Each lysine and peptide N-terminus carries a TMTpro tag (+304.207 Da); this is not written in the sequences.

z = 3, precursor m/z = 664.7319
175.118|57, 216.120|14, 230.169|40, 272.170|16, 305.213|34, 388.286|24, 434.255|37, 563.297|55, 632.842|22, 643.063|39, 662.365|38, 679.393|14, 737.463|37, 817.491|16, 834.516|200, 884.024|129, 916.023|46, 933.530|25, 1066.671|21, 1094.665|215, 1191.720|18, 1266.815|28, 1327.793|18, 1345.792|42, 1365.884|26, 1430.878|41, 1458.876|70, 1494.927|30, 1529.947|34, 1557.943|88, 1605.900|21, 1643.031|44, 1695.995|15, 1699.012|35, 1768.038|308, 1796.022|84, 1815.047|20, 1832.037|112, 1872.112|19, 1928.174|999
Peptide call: EEVKPPGIVIM(+15.99)R
Reliability: high
PTMs: oxidation on M11 | Chemical formula: C77[13C]14H156N18[15N]4O24S | Theoretical neutral mass: 1991.1735 Da | Bond coverage: 9 of 11 | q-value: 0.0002 | From protein: Phytanoyl-CoA dioxygenase, peroxisomal (Phyh, O35386)
Peak identities: 175.118 (y1+), 305.213 (whole tag), 434.255 (b1+), 563.297 (b2+), 662.365 (b3+), 737.463 (y7-CH4SO+), 834.516 (y8-CH4SO+), 1066.671 (a4+), 1094.665 (b4+), 1191.720 (b5+), 1266.815 (y9-CH4SO+), 1327.793 (b7-H2O+), 1345.792 (b7+), 1365.884 (y10-CH4SO+), 1430.878 (a8+), 1458.876 (b8+), 1494.927 (y11-CH4SO+), 1529.947 (a9+), 1557.943 (b9+)

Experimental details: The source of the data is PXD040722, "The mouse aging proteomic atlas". Organism: Mus musculus. Experimental condition: strain: C57BL/6J; genotype: wild type; mixed in run: ages 6, 15, 24 and 30 months. For digestion, trypsin was used. The instrument used was Orbitrap Fusion Lumos.